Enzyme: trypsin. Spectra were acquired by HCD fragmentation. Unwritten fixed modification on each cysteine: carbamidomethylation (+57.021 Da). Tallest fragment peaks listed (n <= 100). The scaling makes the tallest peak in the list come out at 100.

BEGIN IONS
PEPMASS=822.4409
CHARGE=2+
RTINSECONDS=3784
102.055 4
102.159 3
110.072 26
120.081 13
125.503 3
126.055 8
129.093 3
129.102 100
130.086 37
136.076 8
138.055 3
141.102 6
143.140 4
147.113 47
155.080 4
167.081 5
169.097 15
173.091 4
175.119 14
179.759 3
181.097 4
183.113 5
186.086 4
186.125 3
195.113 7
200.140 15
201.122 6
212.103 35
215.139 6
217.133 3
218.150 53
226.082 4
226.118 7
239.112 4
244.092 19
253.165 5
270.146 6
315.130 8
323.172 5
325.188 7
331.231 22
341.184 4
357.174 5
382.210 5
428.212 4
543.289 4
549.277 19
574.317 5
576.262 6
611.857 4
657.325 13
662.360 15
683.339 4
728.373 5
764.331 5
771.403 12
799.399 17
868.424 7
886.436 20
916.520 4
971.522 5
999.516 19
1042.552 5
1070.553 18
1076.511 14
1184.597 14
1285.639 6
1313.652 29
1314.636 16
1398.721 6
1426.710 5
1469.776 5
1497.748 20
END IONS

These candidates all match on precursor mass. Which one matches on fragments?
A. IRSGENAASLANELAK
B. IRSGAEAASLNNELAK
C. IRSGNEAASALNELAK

A
Count of matched b and y ions: 16 for A, 10 for B and 14 for C.

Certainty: 0.99
Peak labels: E immonium 102.055; y1-H2O 129.102; y1-NH3 130.086; y1 147.113; internal NA 186.086; y2-H2O 200.140; y2-NH3 201.122; y2 218.150; internal EN-H2O 226.082; internal EN 244.092; b2-NH3 253.165; internal ENA 315.130; y3 331.231; internal NEL 357.174; internal LANE 428.212; b5 543.289; y5 574.317; b6 657.325; b7 728.373; a8 771.403; b8 799.399; b9-H2O 868.424; b9 886.436; y9 916.520; a10 971.522; b10 999.516; b11 1070.553; b12 1184.597; a13 1285.639; b13 1313.652; a14 1398.721; b14 1426.710; b15 1497.748